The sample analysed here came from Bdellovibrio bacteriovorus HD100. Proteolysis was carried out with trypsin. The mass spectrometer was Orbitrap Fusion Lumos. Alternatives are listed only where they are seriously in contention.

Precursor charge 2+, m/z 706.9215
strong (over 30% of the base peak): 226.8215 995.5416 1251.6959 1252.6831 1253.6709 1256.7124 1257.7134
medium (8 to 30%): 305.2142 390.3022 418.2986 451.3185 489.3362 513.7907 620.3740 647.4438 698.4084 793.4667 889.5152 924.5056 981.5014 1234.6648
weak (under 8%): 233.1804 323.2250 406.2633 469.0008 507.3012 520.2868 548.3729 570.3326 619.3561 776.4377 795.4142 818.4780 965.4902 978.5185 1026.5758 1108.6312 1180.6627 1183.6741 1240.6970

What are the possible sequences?
[TMTpro]-IAMPTAHLVR
How sure: 99%

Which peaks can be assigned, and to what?
793.4667 is y7, 924.5056 is y8, 995.5416 is y9, 418.2986 is b1, 489.3362 is b2, 620.3740 is b3, 818.4780 is b5, 889.5152 is b6, 1026.5758 is b7, 513.7907 is b7^2, 570.3326 is b8^2, 507.3012 is y4-NH3, 776.4377 is y7-NH3, 978.5185 is y9-NH3, 390.3022 is a1, 698.4084 is p-NH3^2, 520.2868 is PTAHL internal, 619.3561 is PTAHLV internal, 305.2142 is whole tag